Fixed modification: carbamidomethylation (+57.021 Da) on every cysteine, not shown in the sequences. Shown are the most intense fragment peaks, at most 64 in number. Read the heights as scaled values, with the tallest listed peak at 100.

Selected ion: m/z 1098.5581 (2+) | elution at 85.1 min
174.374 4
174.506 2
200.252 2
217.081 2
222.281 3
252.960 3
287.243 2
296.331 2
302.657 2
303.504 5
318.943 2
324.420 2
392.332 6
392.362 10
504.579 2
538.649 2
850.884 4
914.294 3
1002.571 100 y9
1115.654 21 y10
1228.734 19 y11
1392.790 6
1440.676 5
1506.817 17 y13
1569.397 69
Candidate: GSSTGNWDYLLPAFTNLIAR (tentative)

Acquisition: The sample analysed here came from Schistosoma mansoni. Protein digestion was performed with trypsin.